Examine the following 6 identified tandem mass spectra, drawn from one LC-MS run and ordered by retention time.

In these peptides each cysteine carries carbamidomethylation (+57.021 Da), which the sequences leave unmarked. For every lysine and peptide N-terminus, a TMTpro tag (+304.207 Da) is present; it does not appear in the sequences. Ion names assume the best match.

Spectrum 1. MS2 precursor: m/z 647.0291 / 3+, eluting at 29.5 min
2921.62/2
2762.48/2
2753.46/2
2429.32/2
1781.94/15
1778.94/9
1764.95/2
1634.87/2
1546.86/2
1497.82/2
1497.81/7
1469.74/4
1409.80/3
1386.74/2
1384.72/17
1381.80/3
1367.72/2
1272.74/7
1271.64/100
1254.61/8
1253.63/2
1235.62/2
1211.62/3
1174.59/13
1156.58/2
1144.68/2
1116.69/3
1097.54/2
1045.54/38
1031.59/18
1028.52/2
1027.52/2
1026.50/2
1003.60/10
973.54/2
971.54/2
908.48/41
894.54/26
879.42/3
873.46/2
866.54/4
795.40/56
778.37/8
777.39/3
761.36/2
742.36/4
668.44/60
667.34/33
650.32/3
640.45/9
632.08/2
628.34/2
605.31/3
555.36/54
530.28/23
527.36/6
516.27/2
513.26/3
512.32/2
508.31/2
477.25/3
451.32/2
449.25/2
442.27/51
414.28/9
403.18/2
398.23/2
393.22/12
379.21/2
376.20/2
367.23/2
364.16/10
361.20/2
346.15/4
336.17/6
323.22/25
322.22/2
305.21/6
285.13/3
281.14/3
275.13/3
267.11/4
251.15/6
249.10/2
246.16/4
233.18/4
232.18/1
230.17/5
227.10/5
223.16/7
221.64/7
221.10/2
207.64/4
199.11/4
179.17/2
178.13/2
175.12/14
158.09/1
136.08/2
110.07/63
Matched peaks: 175.12 -> y1; 246.16 -> y2; 393.22 -> y3; 530.28 -> y4; 667.34 -> y5; 795.40 -> y6; 908.48 -> y7; 1045.54 -> y8; 1174.59 -> y9; 1271.64 -> y10; 1384.72 -> y11; 1497.81 -> y12; 442.27 -> b1; 221.64 -> b1^2; 555.36 -> b2; 668.44 -> b3; 894.54 -> b5; 1031.59 -> b6; 1144.68 -> b7; 1272.74 -> b8; 1409.80 -> b9; 1546.86 -> b10; 1764.95 -> b12; 158.09 -> y1-NH3; 376.20 -> y3-NH3; 513.26 -> y4-NH3; 650.32 -> y5-NH3; 778.37 -> y6-NH3; 1028.52 -> y8-NH3; 1156.58 -> y9-H2O; 1253.63 -> y10-H2O; 1254.61 -> y10-NH3; 414.28 -> a1; 527.36 -> a2; 640.45 -> a3; 866.54 -> a5; 1003.60 -> a6; 1116.69 -> a7; 1381.80 -> a9; 199.11 -> PE-CO internal; 223.16 -> HI-CO internal; 227.10 -> PE internal; 249.10 -> EH-H2O internal; 251.15 -> HI internal; 267.11 -> EH internal; 275.13 -> HH internal; 285.13 -> HF internal; 346.15 -> PEH-H2O internal; 364.16 -> PEH internal; 379.21 -> HIQ internal; 403.18 -> QHH internal; 477.25 -> LPEH internal; 516.27 -> HIQH internal; 605.31 -> PEHIQ internal; 742.36 -> PEHIQH internal; 110.07 -> imm(H); 305.21 -> cleaved tag
Sequences that fit:
#1 HLLPEHIQHHFAR, probability 99%

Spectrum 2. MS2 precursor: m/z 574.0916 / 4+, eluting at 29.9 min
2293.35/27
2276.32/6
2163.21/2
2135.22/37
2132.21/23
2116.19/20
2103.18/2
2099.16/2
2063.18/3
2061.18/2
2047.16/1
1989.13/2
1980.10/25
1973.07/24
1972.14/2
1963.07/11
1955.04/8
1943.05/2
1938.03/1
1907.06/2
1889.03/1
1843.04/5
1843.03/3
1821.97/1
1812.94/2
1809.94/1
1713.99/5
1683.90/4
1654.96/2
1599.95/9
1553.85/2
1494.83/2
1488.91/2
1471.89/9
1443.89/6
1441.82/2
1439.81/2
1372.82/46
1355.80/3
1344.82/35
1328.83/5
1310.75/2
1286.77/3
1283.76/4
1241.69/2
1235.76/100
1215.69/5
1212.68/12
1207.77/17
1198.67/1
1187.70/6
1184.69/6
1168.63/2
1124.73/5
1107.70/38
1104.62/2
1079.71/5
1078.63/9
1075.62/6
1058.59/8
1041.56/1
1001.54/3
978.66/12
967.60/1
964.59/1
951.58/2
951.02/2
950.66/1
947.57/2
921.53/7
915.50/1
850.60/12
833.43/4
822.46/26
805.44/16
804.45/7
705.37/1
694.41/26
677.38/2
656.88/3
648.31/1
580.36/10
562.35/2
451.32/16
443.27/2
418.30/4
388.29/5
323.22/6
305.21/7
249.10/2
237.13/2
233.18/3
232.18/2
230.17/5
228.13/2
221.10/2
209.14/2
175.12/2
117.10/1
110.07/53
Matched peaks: 451.32 -> y1; 580.36 -> y2; 694.41 -> y3; 822.46 -> y4; 921.53 -> y5; 1058.59 -> y6; 418.30 -> b1; 850.60 -> b2; 978.66 -> b3; 1107.70 -> b4; 1235.76 -> b5; 1372.82 -> b6; 1471.89 -> b7; 1599.95 -> b8; 1713.99 -> b9; 1843.03 -> b10; 562.35 -> y2-H2O; 677.38 -> y3-NH3; 804.45 -> y4-H2O; 805.44 -> y4-NH3; 1041.56 -> y6-NH3; 1168.63 -> y7-H2O; 1355.80 -> b6-NH3; 950.66 -> a3; 1079.71 -> a4; 1207.77 -> a5; 1344.82 -> a6; 1443.89 -> a7; 2293.35 -> prec; 209.14 -> HV-CO internal; 228.13 -> VQ internal; 237.13 -> HV internal; 110.07 -> imm(H); 305.21 -> cleaved tag
Sequences that fit:
#1 LKQEQHVQNEK, probability 99%

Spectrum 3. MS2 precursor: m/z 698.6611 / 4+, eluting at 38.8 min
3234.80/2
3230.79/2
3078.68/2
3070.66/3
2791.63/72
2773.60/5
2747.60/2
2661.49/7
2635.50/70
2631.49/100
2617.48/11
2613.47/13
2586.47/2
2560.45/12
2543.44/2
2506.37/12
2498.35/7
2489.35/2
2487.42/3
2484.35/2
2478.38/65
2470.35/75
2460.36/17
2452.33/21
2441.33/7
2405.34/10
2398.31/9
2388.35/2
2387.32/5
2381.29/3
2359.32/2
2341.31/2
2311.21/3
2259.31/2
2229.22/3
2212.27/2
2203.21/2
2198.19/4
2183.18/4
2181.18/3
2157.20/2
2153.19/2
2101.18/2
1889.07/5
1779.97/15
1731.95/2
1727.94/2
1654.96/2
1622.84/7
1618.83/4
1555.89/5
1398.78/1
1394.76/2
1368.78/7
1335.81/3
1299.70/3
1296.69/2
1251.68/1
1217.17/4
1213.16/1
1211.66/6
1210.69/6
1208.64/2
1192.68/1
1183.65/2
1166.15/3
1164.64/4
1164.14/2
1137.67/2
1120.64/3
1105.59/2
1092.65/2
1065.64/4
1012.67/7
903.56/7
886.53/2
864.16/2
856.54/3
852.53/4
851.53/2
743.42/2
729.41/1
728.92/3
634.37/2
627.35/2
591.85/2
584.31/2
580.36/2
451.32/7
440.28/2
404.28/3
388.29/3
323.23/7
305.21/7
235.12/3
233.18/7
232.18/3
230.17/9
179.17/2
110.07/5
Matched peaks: 451.32 -> y1; 580.36 -> y2; 1012.67 -> y3; 728.92 -> y9^2; 1555.89 -> y10; 1654.96 -> y11; 1889.07 -> y13; 2259.31 -> y16; 2388.35 -> y17; 404.28 -> b1; 634.37 -> b3; 903.56 -> b5; 1137.67 -> b7; 1335.81 -> b9; 1779.97 -> b15; 2212.27 -> b16; 2341.31 -> b17; 886.53 -> b5-NH3; 1120.64 -> b7-NH3; 2791.63 -> prec; 110.07 -> imm(H); 305.21 -> cleaved tag
Sequences that fit:
#1 VETLRPHVVGGGGTDKEK, probability 90%

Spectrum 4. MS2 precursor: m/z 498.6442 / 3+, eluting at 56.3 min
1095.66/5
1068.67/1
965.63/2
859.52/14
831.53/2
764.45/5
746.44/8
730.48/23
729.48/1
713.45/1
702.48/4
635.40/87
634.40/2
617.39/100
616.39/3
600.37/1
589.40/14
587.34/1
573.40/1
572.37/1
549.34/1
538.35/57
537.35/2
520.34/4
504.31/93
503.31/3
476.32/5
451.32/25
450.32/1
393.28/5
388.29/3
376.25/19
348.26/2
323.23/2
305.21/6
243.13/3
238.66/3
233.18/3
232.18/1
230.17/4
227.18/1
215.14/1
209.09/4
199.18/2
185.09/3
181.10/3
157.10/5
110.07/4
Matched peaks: 451.32 -> y1; 538.35 -> y2; 635.40 -> y3; 764.45 -> y4; 376.25 -> b1; 504.31 -> b2; 617.39 -> b3; 730.48 -> b4; 859.52 -> b5; 520.34 -> y2-H2O; 746.44 -> y4-H2O; 600.37 -> b3-NH3; 713.45 -> b4-NH3; 348.26 -> a1; 476.32 -> a2; 589.40 -> a3; 702.48 -> a4; 831.53 -> a5; 157.10 -> PS-CO internal; 185.09 -> PS internal; 199.18 -> LL-CO internal; 215.14 -> LE-CO internal; 227.18 -> LL internal; 243.13 -> LE internal; 305.21 -> cleaved tag
Sequences that fit:
#1 AQLLEPSK, probability 99%

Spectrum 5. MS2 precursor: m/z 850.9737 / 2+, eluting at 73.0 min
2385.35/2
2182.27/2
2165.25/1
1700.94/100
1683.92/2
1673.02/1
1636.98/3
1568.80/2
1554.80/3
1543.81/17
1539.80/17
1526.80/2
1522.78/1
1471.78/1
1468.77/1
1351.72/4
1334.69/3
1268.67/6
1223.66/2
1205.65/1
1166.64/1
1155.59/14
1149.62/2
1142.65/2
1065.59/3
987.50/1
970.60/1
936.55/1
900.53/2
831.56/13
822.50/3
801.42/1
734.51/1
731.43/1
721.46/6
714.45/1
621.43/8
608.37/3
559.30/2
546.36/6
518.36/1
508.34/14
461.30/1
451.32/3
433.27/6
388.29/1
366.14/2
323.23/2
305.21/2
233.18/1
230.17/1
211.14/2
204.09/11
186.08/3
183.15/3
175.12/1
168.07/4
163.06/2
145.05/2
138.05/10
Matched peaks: 175.12 -> y1; 559.30 -> y5; 801.42 -> y7; 987.50 -> y8; 1155.59 -> y10; 1268.67 -> y11; 433.27 -> b1; 546.36 -> b2; 714.45 -> b4; 900.53 -> b5; 1142.65 -> b7; 518.36 -> a2; 1700.94 -> prec; 305.21 -> cleaved tag
Sequences that fit:
#1 QLPAWIEAANQR, probability 90%

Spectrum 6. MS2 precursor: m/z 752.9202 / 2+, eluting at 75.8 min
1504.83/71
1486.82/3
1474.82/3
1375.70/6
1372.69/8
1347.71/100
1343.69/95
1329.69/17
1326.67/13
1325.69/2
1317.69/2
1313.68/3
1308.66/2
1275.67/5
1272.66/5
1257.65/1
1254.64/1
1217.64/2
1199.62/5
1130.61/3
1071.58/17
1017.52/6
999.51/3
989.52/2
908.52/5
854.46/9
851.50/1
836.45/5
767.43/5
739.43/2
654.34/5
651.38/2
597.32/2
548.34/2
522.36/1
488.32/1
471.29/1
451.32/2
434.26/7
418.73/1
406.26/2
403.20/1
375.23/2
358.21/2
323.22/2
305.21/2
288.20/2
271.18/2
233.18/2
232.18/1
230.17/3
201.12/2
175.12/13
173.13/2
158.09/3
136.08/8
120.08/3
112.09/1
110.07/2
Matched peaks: 175.12 -> y1; 288.20 -> y2; 375.23 -> y3; 488.32 -> y4; 651.38 -> y5; 851.50 -> y7; 908.52 -> y8; 1071.58 -> y9; 434.26 -> b1; 597.32 -> b2; 654.34 -> b3; 767.43 -> b4; 854.46 -> b5; 1017.52 -> b6; 1130.61 -> b7; 1217.64 -> b8; 158.09 -> y1-NH3; 271.18 -> y2-NH3; 358.21 -> y3-NH3; 471.29 -> y4-NH3; 836.45 -> b5-H2O; 999.51 -> b6-H2O; 1199.62 -> b8-H2O; 406.26 -> a1; 739.43 -> a4; 989.52 -> a6; 1504.83 -> prec; 112.09 -> imm(R-NH3); 136.08 -> imm(Y); 305.21 -> cleaved tag
Sequences that fit:
#1 EYGLSYLSLR, probability 99%

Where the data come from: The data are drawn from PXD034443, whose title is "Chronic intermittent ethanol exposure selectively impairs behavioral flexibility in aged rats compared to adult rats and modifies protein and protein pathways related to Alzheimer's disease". The sample material stems from Rattus norvegicus. Sample details: material: hippocampus; time: aged (70 weeks old at start); tmt mix: ethanol gavage and water gavage rats; fraction: 8. The proteins had been digested by trypsin. Instrument | Q Exactive HF.